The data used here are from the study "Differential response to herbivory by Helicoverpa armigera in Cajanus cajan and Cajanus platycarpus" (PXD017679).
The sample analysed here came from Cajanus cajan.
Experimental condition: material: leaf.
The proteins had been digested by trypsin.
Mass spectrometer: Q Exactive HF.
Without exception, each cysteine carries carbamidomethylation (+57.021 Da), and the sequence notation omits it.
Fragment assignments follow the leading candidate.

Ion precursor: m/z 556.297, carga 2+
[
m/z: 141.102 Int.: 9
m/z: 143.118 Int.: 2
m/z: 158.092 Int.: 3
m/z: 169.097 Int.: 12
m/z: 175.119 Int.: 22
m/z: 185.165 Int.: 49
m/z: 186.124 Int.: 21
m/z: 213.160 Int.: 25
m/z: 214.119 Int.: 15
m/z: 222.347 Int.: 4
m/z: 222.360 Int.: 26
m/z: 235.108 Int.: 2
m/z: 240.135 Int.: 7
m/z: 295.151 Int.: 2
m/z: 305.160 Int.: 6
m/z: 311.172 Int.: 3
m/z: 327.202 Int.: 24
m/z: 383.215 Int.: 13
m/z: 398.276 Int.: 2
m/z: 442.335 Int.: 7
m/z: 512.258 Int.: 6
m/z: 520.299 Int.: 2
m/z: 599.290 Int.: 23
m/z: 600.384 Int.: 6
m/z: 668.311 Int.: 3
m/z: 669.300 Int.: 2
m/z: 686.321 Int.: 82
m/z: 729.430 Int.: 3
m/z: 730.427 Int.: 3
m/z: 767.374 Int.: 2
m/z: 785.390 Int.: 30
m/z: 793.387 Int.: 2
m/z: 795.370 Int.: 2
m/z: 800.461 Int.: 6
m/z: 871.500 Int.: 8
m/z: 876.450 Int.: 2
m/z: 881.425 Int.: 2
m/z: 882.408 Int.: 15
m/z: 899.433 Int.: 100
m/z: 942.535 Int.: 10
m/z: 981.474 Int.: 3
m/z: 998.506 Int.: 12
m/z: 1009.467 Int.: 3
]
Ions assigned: {"y1": 175.119, "y3": 383.215, "y4": 512.258, "y5": 599.290, "y6": 686.321, "y7": 785.390, "y8": 899.433, "y9": 998.506, "b2": 213.160, "b3": 327.202, "y1-NH3": 158.092, "y2-NH3": 295.151, "y6-H2O": 668.311, "y6-NH3": 669.300, "y7-H2O": 767.374, "y8-H2O": 881.425, "y8-NH3": 882.408, "y9-NH3": 981.474, "a2": 185.165, "int VN-CO": 186.124, "int VN": 214.119}
Call: IVNVSSEAHR, probability 99%
PTMs: none | Formula: C46H78N16O16 | Theoretical neutral mass: 1110.5782 Da | Cleavages seen: 8 of 9 | Source protein: WW domain-containing oxidoreductase (KK1_007470, A0A151U691) | Position in protein: 165-174 | Observed mass: 1110.579 Da | Residues whose order the peaks leave open: A8-H9
Likely also present: APAAAESIKPR, 2+, precursor 555.82. Ions: b2 169.097, b3 240.135, b4 311.172, y5 600.384, y6 729.430, y7 800.461, y8 871.500, y9 942.535